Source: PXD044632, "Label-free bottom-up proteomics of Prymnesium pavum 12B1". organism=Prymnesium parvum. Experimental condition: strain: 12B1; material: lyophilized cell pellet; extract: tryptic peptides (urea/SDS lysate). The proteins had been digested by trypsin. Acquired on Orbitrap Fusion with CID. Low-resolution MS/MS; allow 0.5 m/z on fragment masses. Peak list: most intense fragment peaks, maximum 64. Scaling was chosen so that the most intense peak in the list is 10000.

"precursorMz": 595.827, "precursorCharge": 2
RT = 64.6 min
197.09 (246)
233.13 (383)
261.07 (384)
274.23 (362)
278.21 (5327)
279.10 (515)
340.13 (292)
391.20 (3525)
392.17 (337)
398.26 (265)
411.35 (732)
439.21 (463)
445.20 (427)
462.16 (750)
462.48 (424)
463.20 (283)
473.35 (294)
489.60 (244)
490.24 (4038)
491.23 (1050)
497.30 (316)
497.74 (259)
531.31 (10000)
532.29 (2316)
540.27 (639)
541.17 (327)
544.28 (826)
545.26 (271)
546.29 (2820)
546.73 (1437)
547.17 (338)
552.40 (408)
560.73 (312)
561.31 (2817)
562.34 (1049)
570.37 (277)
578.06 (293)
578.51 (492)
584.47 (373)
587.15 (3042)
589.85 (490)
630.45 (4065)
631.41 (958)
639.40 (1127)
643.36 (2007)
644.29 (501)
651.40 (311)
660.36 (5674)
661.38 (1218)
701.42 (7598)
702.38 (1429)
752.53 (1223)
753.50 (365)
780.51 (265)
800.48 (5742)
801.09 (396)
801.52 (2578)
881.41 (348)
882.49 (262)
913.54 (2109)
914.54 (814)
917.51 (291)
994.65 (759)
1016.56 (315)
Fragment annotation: y5 (531.31), y6 (630.45), y7 (701.42), y8 (800.48), y9 (913.54), b2 (278.21), b3 (391.20), b4 (490.24), b5 (561.31), b6 (660.36), b10 (1016.56), b2-NH3 (261.07), b4-NH3 (473.35), b5-NH3 (544.28), b6-NH3 (643.36), prec-H2O(2+) (587.15), b3 13C (392.17), b4 13C (491.23), y5 13C (532.29), b5-NH3 13C (545.26), b5 13C (562.34), y6 13C (631.41), b6-NH3 13C (644.29), b6 13C (661.38), y7 13C (702.38), y9 13C (914.54)
Peptide matches: {"YNIVAVPTGTR": "almost certain, 99%"}
Formula: C53H87N15O16 | Theoretical neutral mass: 1189.6455 Da | Explained intensity: 75% | Precursor neutral mass: 1189.639 Da | Stretches of unproven order: Y1-N2, P7-T10